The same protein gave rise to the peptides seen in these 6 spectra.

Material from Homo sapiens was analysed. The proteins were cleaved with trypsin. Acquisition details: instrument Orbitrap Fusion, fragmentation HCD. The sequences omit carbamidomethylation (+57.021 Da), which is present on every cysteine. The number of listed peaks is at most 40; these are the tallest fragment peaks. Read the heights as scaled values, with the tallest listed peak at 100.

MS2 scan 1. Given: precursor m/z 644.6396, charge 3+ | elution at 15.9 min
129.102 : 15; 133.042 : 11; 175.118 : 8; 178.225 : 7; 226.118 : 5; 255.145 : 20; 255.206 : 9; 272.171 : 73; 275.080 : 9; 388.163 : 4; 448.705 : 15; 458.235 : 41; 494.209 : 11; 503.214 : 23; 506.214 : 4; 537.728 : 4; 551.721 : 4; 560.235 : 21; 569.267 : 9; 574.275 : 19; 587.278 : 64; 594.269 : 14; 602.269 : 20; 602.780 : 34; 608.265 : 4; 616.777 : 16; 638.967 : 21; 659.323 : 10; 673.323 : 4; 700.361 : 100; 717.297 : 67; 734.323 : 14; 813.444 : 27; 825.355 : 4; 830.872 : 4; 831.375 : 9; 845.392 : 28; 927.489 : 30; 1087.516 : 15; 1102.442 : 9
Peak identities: 133.04: Imm-C(cam), 175.12: y1, 255.15: y2-NH3, 272.17: y2, 275.08: internal-CN, 388.16: internal-CNL, 458.24: y4, 494.21: b8-H2O^2+, 503.21: b8^2+, 551.72: b9-NH3^2+, 560.24: b9^2+, 569.27: y5-H2O, 574.28: a5, 587.28: y5, 602.27: b5, 608.27: b10-NH3^2+, 616.78: b10^2+, 638.97: precursor-NH3^3+, 673.32: b11^2+, 700.36: y6, 717.30: b6, 813.44: y7, 830.87: b14^2+, 845.39: b7, 927.49: y8, 1087.52: y9, 1102.44: b9-NH3
First choice: GRECVDKCNLLEGEPR
Match probability: 99%
Not ruled out: none close

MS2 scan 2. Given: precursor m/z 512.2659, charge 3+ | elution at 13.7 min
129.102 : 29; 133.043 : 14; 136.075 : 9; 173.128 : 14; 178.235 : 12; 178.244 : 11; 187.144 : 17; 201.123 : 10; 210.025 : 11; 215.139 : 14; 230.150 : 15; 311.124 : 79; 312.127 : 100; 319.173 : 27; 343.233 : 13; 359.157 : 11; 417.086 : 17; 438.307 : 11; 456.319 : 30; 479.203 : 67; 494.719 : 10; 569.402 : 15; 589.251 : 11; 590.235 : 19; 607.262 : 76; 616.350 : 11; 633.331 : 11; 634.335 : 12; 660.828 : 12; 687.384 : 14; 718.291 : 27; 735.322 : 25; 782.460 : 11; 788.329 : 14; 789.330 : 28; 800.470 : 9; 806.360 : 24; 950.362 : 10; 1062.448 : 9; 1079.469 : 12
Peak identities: 133.04: Imm-C(cam), 187.14: a2, 215.14: b2, 230.15: internal-TK, 319.17: y3, 343.23: b3, 359.16: y6-H2O^2+, 438.31: b4-H2O, 456.32: b4, 479.20: y4, 569.40: b5, 589.25: y5-H2O, 590.24: y5-NH3, 607.26: y5, 660.83: y11^2+, 718.29: y6-NH3, 735.32: y6, 782.46: b7-H2O, 789.33: y7-NH3, 800.47: b7, 806.36: y7, 1062.45: y9-NH3, 1079.47: y9
First choice: LTKIICAQQCSGR
Match probability: 99%
Not ruled out: none close

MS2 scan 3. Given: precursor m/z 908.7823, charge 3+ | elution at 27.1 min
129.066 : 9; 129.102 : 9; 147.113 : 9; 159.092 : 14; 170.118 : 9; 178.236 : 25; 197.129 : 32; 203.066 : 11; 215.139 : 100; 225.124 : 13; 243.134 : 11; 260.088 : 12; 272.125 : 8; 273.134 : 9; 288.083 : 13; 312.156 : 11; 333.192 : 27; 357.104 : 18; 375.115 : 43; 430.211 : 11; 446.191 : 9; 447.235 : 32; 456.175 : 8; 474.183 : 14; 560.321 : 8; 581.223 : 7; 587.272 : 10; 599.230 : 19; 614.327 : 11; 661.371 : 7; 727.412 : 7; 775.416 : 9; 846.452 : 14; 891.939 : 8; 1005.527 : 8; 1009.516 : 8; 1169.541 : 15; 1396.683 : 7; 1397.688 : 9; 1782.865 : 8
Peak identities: 129.10: y1-H2O, 147.11: y1, 159.09: Imm-W, 203.07: internal-SD, 215.14: a2, 225.12: b2-H2O, 243.13: b2, 260.09: internal-SDG, 272.13: internal-GDV, 288.08: internal-DGD, 312.16: b3-H2O, 333.19: y2, 375.12: internal-SDGD, 430.21: y3-NH3, 447.24: y3, 560.32: y4, 599.23: b6-H2O, 661.37: y5, 775.42: y6, 846.45: y7, 891.94: y15^2+, 1009.52: y8, 1169.54: y9, 1396.68: y11, 1397.69: y11 13C, 1782.87: y15
First choice: EISDGDVIISGNKNLCYANTINWK
Match probability: 99%
Not ruled out: none close

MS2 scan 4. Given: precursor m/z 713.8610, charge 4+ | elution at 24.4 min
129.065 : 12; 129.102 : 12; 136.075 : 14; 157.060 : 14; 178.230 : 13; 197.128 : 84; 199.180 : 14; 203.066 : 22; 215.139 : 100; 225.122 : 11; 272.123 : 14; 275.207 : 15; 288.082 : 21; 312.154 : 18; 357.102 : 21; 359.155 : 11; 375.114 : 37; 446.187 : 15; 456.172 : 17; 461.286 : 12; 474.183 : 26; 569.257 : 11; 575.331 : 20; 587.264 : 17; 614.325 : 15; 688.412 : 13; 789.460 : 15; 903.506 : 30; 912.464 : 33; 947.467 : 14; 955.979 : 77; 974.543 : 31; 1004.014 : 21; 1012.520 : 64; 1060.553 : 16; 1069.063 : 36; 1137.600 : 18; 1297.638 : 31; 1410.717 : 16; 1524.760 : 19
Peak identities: 129.10: y1-H2O, 136.08: Imm-Y, 203.07: internal-SD, 215.14: a2, 225.12: b2-H2O, 272.12: internal-GDV, 275.21: y2, 288.08: internal-DGD, 312.15: b3-H2O, 375.11: internal-SDGD, 461.29: y3, 575.33: y4, 688.41: y5, 789.46: y6, 903.51: y7, 912.46: y15^2+, 947.47: y16-NH3^2+, 955.98: y16^2+, 974.54: y8, 1004.01: y17-NH3^2+, 1012.52: y17^2+, 1060.55: y18-NH3^2+, 1069.06: y18^2+, 1137.60: y9, 1297.64: y10, 1410.72: y11, 1524.76: y12
First choice: EISDGDVIISGNKNLCYANTINWKK
Match probability: 99%
Not ruled out: none close

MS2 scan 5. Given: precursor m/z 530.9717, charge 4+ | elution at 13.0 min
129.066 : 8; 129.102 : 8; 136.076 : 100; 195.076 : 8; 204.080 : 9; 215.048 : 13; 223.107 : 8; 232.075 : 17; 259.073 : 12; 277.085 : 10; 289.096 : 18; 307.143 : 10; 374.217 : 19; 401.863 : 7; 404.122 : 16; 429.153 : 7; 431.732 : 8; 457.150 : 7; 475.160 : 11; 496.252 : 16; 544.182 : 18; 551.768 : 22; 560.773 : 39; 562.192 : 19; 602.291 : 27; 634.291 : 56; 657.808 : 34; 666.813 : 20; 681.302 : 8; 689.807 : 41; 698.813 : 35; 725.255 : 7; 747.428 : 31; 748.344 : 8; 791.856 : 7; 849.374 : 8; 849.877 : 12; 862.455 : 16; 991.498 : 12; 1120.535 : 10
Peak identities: 129.07: internal-GA, 129.10: y1-H2O, 136.08: Imm-Y, 204.08: a2, 232.08: b2, 259.07: internal-EM(ox)-H2O, 277.09: internal-EM(ox), 289.10: b3, 307.14: y2, 374.22: y6^2+, 404.12: internal-CGAD, 431.73: y7^2+, 457.15: b5-H2O, 475.16: b5, 496.25: y8^2+, 544.18: b6-H2O, 551.77: y9-H2O^2+, 560.77: y9^2+, 562.19: b6, 602.29: y10-CH4SO^2+, 634.29: y10^2+, 666.81: y11-CH4SO^2+, 689.81: y11-H2O^2+, 698.81: y11^2+, 725.26: b7, 747.43: y6, 862.46: y7, 991.50: y8, 1120.54: y9
First choice: ACGADSYEM(ox)EEDGVRKCK
Match probability: 99%
Not ruled out: none close

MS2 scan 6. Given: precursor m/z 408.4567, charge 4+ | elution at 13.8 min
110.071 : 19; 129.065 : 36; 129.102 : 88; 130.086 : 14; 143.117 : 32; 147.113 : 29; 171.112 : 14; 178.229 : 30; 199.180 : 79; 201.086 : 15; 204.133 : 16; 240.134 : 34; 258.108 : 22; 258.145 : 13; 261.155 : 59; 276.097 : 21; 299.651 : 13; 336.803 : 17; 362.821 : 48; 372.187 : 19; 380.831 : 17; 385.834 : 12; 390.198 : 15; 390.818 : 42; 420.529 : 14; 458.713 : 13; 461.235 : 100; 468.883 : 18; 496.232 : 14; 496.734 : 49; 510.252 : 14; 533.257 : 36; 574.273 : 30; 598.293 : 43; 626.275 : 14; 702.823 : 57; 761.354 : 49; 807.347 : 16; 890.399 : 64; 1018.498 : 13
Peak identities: 110.07: Imm-H, 129.07: internal-GA, 129.10: y1-H2O, 130.09: y1-NH3, 143.12: internal-LG-CO, 147.11: y1, 171.11: internal-LG, 199.18: a2, 201.09: internal-AE, 204.13: y2, 240.13: internal-EK-H2O, 258.11: internal-GAE, 258.15: internal-EK, 261.16: y3, 299.65: y6^2+, 372.19: y4-H2O, 390.20: y4, 461.24: y5, 468.88: y13^3+, 574.27: y10^2+, 598.29: y6, 702.82: y13^2+, 761.35: y7, 890.40: y8, 1018.50: y9
First choice: LLGAEEKEYHAEGGK
Match probability: 99%
Not ruled out: none close

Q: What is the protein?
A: Epidermal growth factor receptor (EGFR, P00533).

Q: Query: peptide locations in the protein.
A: LTKIICAQQCSGR (210-222), ACGADSYEMEEDGVRKCK (310-327), EISDGDVIISGNKNLCYANTINWK (455-478), EISDGDVIISGNKNLCYANTINWKK (455-479), GRECVDKCNLLEGEPR (532-547), LLGAEEKEYHAEGGK (861-875).

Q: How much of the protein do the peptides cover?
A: The covered part amounts to 87 of 1210 residues (7%).